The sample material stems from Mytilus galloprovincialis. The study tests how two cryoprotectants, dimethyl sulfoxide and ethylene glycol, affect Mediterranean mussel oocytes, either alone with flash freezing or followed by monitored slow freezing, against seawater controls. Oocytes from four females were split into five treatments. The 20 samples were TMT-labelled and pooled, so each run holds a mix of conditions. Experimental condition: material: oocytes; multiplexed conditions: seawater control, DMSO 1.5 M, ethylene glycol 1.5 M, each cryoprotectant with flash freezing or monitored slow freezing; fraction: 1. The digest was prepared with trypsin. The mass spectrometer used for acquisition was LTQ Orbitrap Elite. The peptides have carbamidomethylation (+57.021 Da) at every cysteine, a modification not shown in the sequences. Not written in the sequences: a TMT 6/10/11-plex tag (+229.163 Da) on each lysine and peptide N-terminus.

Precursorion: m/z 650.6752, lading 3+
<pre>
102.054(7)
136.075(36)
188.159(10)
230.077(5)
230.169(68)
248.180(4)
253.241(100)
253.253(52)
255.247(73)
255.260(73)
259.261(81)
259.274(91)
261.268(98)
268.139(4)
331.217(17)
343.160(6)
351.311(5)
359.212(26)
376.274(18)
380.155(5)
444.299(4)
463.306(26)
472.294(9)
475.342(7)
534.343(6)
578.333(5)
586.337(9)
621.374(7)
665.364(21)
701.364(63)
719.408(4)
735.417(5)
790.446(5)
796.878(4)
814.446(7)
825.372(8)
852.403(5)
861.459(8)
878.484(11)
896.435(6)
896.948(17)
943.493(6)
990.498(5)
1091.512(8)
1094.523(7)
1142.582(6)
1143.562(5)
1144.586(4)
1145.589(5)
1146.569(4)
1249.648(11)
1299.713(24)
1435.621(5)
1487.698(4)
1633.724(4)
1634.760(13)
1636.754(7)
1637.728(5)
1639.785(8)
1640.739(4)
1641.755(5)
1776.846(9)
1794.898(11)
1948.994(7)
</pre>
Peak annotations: y1 +K 376.27, y2 +S 463.31, y3 +D 578.33, y4 +S 665.36, y6 +GR 878.48, y9 +IEE 1249.65, b1 +E 359.21, b2 +I 472.29, b3 +N 586.34, b4 +D 701.36, b5 +I 814.45, b6 +E 943.49, y6-NH3 861.46, y7-NH3 990.50, a1 331.22, a2 444.30, internal IND 343.16, E immonium 102.05, tag ion 230.17
What it could be:
* EINDIEEGRSDSK (prob. 99%)
Precursor error: -3.6 ppm | Matched intensity: 28% | Backbone bonds with an ion: 11 of 12 | Protein match: Glycine cleavage system P protein (MGAL_10B068987, A0A8B6EPE6)